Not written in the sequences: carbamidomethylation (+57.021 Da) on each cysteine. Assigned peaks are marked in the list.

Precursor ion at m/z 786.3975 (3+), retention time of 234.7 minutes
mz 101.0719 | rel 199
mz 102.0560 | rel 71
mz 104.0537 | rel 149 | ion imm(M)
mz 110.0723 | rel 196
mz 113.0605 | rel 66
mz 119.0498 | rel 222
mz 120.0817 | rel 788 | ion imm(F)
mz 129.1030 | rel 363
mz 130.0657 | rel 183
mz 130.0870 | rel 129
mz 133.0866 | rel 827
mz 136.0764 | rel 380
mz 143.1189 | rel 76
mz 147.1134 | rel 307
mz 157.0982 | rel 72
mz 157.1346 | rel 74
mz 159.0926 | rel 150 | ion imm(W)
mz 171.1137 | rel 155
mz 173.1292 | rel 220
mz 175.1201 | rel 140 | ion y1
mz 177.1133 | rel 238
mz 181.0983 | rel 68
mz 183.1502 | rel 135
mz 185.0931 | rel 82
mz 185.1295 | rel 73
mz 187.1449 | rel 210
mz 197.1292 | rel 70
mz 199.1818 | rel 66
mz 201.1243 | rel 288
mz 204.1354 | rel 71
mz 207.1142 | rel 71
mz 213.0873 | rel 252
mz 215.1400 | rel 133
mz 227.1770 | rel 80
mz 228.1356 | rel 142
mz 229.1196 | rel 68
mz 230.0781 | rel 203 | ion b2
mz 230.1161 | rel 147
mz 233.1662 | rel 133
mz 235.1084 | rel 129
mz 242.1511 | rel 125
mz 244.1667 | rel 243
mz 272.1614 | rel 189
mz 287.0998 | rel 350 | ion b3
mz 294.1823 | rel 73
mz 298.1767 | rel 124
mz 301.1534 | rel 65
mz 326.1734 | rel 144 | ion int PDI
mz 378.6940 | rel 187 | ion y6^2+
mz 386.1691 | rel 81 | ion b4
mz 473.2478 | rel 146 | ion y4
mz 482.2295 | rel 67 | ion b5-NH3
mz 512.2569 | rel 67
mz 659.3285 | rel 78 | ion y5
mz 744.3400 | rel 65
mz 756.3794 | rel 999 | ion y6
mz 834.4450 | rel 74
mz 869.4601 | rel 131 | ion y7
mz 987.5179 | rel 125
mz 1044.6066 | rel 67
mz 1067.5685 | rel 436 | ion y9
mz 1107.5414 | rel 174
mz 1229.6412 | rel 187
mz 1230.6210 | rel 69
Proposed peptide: DNGVLFPDISMTPTIPWSPNR [very likely]
Elemental formula: C106H161N27O32S | Monoisotopic mass: 2356.1522 Da | Precursor mass error: +7.8 ppm | Backbone bonds with an ion: 9 of 20 | Protein match: Probable helicase with zinc finger domain (HELZ, P42694) | Position in protein: 612-632 | Stretches of unproven order: D1-N2, L5-T12, P13-T14, S18-N20

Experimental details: The biological source of the sample is Homo sapiens. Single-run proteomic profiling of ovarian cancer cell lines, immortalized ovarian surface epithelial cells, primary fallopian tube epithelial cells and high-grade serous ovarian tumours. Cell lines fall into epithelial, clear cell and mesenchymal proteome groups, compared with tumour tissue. Sample conditions: material: cell line; clinical group: cervical cancer; strain: ME180C13. The sample was digested using trypsin. Fragmentation by HCD.